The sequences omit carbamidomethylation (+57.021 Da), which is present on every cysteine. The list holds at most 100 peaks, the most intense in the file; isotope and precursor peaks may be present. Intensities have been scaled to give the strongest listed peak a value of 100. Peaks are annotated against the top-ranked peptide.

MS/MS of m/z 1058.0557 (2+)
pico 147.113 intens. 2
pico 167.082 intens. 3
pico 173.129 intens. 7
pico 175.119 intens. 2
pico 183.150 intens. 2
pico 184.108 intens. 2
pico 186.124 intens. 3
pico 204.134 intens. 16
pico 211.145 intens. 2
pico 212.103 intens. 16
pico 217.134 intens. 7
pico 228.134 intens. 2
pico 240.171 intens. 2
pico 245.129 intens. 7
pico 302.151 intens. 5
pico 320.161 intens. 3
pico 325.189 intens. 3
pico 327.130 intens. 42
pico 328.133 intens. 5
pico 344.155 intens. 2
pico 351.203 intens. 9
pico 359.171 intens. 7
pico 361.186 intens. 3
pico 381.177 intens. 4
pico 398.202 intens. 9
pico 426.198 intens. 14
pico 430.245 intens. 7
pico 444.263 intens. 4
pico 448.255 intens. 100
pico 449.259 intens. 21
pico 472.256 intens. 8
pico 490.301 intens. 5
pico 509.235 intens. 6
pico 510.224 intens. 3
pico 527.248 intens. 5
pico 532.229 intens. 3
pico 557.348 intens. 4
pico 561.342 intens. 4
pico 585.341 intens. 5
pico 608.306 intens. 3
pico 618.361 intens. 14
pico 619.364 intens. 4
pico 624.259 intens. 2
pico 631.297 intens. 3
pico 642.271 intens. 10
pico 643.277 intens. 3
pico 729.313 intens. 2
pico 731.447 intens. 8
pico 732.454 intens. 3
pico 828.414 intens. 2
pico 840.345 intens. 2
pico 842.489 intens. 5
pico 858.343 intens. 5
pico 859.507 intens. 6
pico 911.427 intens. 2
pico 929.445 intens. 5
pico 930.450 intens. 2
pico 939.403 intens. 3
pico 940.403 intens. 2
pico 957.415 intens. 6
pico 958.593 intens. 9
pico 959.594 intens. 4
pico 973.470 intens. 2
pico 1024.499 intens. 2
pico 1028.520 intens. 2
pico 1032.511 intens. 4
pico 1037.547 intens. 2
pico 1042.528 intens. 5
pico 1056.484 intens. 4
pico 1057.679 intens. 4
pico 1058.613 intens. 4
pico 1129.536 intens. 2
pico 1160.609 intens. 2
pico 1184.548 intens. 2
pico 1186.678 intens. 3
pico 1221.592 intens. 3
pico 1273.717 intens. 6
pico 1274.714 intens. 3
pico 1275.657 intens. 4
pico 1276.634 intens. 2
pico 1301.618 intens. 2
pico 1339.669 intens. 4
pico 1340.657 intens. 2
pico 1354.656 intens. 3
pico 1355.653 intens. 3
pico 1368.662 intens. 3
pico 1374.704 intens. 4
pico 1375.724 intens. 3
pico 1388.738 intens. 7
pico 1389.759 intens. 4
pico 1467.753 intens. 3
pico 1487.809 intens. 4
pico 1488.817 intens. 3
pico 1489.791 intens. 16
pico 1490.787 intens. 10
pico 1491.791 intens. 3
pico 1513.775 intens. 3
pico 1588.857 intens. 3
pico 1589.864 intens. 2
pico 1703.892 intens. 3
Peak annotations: 147.113 (y1 +K), 204.134 (y2 +G), 351.203 (y3 +F), 448.255 (y4 +P), 561.342 (y5 +I), 618.361 (y6 +G), 731.447 (y7 +L), 859.507 (y8 +Q), 1186.678 (y11 +EVV), 1273.717 (y12 +S), 1388.738 (y13 +D), 1489.791 (y14 +T), 1588.857 (y15 +V), 1703.892 (y16 +D), 527.248 (b5), 186.124 (y2-18), 430.245 (y4-18), 509.235 (b5-18), 510.224 (b5-17), 608.306 (b6-18), 173.129 (a2), 183.150 (LP-28 internal), 184.108 (PN-28 internal), 211.145 (LP internal), 212.103 (PN internal), 217.134 (PF-28 internal), 228.134 (VQ internal), 245.129 (PF internal), 302.151 (PFG internal), 325.189 (LPN internal), 327.130 (PND internal), 426.198 (PNDV internal), 642.271 (PNDVTD internal), 328.133 (PND internal+i), 449.259 (y4+i), 619.364 (y6+i), 643.277 (PNDVTD internal+i), 732.454 (y7+i), 1274.714 (y12+i), 1490.787 (y14+i), 1491.791 (y14+2i), 1589.864 (y15+i)
Match: SLPNDVTDSEVVQLGIPFGK [99%]
Modified residues: none; Calculated mass: 2114.0895 Da; Precursor error: +3.4 ppm; Intensity explained: 66%; Backbone bonds with an ion: 14 of 19; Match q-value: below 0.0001; Observed mass: 2114.097 Da

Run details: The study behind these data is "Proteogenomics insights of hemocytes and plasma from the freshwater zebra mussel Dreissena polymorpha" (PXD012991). The sample was sourced from Dreissena polymorpha. Protein cleavage by trypsin. MS used: Q Exactive.